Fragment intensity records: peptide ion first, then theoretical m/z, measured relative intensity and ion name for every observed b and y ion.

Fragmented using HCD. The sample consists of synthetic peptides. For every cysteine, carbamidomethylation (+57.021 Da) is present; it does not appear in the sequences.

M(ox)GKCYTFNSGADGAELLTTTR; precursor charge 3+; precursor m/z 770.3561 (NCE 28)
175.1190	14	y1
276.1666	12	y2
333.1591	4	b3
377.2143	27	y3
452.6882	5	b7²⁺
478.2620	88	y4
493.1898	6	b4
509.7097	18	b8²⁺
553.2257	19	b9²⁺
581.7365	11	b10²⁺
591.3461	96	y5
617.2550	8	b11²⁺
646.3281	3	y13²⁺
656.2531	15	b5
674.7684	14	b12²⁺
703.2792	14	b13²⁺
704.4301	75	y6
757.3008	20	b6
803.3190	15	b15²⁺
833.4727	100	y7
904.3692	16	b7
961.5313	72	y9
1018.4121	14	b8
1076.5582	80	y10
1147.5953	18	y11
1162.4656	5	b10
1204.6168	29	y12
1233.5027	6	b11
1291.6488	16	y13
1405.6918	5	y14

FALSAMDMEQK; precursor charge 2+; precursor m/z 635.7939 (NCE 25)
147.1128	7	y1
219.1128	72	b2
275.1714	5	y2
332.1969	16	b3
404.2140	5	y3
419.2289	8	b4
470.1992	1	y8²⁺
490.2660	5	b5
526.7412	20	y9²⁺
535.2545	9	y4
621.3065	1	b6
650.2814	19	y5
781.3219	38	y6
852.3590	46	y7
939.3911	100	y8
1052.4751	57	y9
1123.5122	14	y10

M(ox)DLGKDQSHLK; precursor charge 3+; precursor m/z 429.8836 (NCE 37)
147.1128	100	y1
199.1315	5	y3²⁺
242.6475	3	y4²⁺
260.1969	67	y2
263.0696	31	b2
338.6522	1	b6²⁺
364.1903	8	y6²⁺
376.1537	11	b3
397.2558	38	y3
428.2378	18	y7²⁺
446.1975	12	b8²⁺
456.7485	53	y8²⁺
484.2878	53	y4
513.2905	12	y9²⁺
570.8040	3	y10²⁺
612.3464	30	y5
676.2971	2	b6
727.3734	96	y6
855.4683	7	y7
891.3876	9	b8
912.4897	22	y8

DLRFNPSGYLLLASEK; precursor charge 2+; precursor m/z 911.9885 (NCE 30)
147.1128	24	y1
229.1183	2	b2
276.1554	15	y2
363.1874	44	y3
385.2194	7	b3
434.2245	39	y4
444.2221	1	b8²⁺
525.7538	19	b9²⁺
532.2878	2	b4
547.3086	25	y5
582.2958	31	b10²⁺
589.3268	1	y11²⁺
638.8379	25	b11²⁺
646.3307	14	b5
660.3926	12	y6
695.3799	11	b12²⁺
730.8984	5	b13²⁺
743.3835	1	b6
773.4767	6	y7
797.9330	3	y14²⁺
830.4155	4	b7
838.9358	1	b15²⁺
854.4750	100	y15²⁺
887.4370	7	b8
936.5400	2	y8
993.5615	2	y9
1050.5004	16	b9
1080.5935	1	y10
1163.5844	20	b10
1177.6464	8	y11
1276.6685	18	b11
1291.6892	1	y12
1389.7526	5	b12
1460.7897	1	b13

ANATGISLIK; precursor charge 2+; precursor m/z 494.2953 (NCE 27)
147.1128	14	y1
186.0873	88	b2
257.1244	26	b3
260.1969	10	y2
358.1721	5	b4
366.2367	2	y7²⁺
373.2809	4	y3
401.7553	1	y8²⁺
415.1936	1	b5
458.7767	2	y9²⁺
460.3130	20	y4
528.2776	1	b6
573.3970	9	y5
615.3097	1	b7
630.4185	100	y6
728.3937	1	b8
731.4662	71	y7
802.5033	76	y8
841.4778	1	b9
916.5462	3	y9

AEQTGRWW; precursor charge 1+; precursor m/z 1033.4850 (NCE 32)
201.0870	13	b2
329.1456	25	b3
391.1765	34	y2
430.1932	19	b4
547.2776	8	y3
643.3158	100	b6
705.3467	8	y5
829.3951	32	b7
833.4053	75	y6